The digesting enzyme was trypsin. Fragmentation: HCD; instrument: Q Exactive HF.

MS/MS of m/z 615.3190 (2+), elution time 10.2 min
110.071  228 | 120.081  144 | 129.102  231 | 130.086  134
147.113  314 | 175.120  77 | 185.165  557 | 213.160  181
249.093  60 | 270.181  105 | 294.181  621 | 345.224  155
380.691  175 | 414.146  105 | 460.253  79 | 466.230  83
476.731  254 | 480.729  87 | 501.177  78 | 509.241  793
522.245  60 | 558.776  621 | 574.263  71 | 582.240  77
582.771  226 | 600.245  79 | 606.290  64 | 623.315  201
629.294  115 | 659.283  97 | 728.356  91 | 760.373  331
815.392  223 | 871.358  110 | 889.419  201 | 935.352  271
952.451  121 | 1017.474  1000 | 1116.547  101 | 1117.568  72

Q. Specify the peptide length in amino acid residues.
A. 11 residues in total.

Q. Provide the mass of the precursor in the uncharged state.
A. First m/z − 1.00728, then × 2: 1228.623 Da.

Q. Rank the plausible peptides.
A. IVGAEHYDVAR
Probability correct: 99%

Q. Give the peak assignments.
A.
110.071,immonium H
175.120,y1
185.165,a2
213.160,b2
270.181,b3
345.224,y3
380.691,y6++
460.253,y4
480.729,y8++
509.241,y9++
558.776,y10++
606.290,y5-NH3
623.315,y5
760.373,y6
889.419,y7
1017.474,y9
1116.547,y10

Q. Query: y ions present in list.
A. y1, y3, y4, y5, y6, y7, y8, y9 and y10.

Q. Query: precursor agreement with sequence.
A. That is an error of +2.8 ppm, since the calculated m/z is 615.3173.